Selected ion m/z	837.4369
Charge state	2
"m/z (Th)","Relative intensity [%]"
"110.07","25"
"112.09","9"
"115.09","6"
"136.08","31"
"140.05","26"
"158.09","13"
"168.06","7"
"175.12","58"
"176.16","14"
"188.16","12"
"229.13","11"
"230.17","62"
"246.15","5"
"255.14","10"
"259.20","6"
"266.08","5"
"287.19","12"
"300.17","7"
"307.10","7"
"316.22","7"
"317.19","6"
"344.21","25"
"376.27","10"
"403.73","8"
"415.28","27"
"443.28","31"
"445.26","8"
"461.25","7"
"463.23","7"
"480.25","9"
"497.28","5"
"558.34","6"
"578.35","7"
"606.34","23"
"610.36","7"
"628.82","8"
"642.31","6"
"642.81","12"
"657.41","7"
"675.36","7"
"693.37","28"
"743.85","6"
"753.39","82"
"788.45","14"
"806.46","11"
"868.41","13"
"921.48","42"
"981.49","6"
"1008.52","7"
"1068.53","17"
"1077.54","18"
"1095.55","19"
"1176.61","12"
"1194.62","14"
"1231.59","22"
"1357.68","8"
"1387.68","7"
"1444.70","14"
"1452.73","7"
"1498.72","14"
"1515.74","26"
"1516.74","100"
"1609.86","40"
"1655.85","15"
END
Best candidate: [TMT6plex]-GGVYSIDSSVYAAR
Confidence: 0.99
Mods: a TMT 6/10/11-plex tag on the N-terminus | Formula: C71[13C]4H117N18[15N]O24 | Intensity explained: 62% | Bonds covered: 13 of 13 | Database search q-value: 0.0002 | Residues the ladder does not order: none
Fragment annotation:
- y1, 175.12
- y2, 246.15
- y3, 317.19
- y4, 480.25
- y7, 753.39
- y8, 868.41
- y9, 981.49
- y10, 1068.53
- y11, 1231.59
- y13, 1387.68
- b1, 287.19
- b2, 344.21
- b3, 443.28
- b4, 606.34
- b5, 693.37
- b6, 806.46
- b7, 921.48
- b8, 1008.52
- b9, 1095.55
- b10, 1194.62
- b11, 1357.68
- y1-NH3, 158.09
- y2-NH3, 229.13
- y3-NH3, 300.17
- y4-NH3, 463.23
- b5-H2O, 675.36
- b6-H2O, 788.45
- b9-H2O, 1077.54
- b10-H2O, 1176.61
- a1, 259.20
- a2, 316.22
- a3, 415.28
- a4, 578.35
- Imm-R-NH3, 112.09
- Imm-Y, 136.08
- cleaved tag, 230.17

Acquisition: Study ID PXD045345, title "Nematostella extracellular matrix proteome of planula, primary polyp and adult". Species: Nematostella vectensis. Experimental condition: material: decellularized mesoglea (extracellular matrix). Proteins were cut into peptides with trypsin. Spectrometer: Q Exactive.